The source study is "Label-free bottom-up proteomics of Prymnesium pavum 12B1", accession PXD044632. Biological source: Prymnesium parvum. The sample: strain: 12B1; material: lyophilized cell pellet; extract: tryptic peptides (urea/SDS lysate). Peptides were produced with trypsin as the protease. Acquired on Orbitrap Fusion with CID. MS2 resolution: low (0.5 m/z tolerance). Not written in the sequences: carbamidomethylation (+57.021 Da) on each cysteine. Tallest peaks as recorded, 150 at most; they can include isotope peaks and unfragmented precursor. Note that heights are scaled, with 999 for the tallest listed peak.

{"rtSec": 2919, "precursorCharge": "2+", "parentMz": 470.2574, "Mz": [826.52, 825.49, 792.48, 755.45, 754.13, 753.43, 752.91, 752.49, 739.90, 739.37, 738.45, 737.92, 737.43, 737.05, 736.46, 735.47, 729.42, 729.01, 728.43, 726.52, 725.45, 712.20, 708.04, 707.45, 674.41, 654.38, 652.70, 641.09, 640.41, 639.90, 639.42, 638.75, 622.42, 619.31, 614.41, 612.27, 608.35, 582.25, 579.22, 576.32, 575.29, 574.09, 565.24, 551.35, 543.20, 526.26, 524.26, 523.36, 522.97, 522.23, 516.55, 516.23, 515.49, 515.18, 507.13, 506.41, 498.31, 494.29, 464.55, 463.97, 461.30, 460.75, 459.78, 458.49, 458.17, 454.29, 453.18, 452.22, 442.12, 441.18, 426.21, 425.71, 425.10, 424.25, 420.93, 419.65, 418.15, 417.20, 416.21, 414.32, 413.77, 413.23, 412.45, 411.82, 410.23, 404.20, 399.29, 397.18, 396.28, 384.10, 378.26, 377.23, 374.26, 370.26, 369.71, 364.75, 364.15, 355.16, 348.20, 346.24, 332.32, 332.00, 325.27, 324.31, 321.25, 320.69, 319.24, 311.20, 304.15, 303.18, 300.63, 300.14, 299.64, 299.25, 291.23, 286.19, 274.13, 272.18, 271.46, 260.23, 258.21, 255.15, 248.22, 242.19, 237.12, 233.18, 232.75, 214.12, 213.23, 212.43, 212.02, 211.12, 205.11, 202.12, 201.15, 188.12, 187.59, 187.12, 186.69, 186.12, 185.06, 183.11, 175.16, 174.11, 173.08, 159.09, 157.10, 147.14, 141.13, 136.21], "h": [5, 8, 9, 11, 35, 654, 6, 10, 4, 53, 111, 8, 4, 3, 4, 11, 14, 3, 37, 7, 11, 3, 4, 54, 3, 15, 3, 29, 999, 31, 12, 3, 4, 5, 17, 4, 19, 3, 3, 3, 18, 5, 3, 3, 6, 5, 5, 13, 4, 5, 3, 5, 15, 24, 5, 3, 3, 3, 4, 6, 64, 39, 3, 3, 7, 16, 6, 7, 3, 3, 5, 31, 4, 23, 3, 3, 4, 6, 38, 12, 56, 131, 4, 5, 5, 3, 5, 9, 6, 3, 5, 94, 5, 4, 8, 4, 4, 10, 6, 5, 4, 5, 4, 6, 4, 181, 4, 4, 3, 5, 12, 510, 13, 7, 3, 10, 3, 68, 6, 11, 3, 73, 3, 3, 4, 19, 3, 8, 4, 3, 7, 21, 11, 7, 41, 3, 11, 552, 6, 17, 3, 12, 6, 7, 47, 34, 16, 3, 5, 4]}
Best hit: DALPEKVPA
How sure: 99%
Mods: none; Precursor mass error: -7.5 ppm; Bonds covered: 4 of 8; Observed mass: 938.500 Da
Matched peaks: [(640.41, "y6"), (320.69, "y6(2+)"), (753.43, "y7"), (413.23, "y8(2+)"), (300.14, "b3"), (425.71, "b8(2+)"), (159.09, "a2"), (187.12, "y2 or b2"), (377.23, "y7(2+) or b7(2+)"), (461.30, "p-18(2+)")]